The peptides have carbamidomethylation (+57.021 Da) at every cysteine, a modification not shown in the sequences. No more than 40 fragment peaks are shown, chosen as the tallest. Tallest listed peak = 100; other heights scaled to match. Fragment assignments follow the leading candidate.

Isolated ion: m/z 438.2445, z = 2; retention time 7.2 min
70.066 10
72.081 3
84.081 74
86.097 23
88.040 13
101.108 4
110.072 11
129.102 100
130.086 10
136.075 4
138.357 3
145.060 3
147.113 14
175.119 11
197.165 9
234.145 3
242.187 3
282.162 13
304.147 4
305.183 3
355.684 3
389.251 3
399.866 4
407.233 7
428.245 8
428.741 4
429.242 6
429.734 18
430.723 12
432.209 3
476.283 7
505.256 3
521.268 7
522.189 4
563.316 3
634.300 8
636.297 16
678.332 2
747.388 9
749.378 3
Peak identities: immonium K-NH3 84.081; immonium L/I 86.097; a1+ 101.108; y1-H2O+ 129.102; y1-NH3+ 130.086; y1+ 147.113; y2+ 234.145; b2+ 242.187; y3+ 305.183; prec-H2O++ 429.242; prec-NH3++ 429.734; y6+ 634.300; y7+ 747.388
Peptide: KLEAEASK (0.99)
Calculated mass: 874.4760 Da
Cleavages seen: 5 of 7
Order taken from the database: E3-E5

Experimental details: Species sampled: Nasonia vitripennis. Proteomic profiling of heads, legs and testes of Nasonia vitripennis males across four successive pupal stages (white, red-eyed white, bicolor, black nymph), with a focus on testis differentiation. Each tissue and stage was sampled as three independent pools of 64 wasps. Protease used: trypsin. Instrument: Q Exactive HF.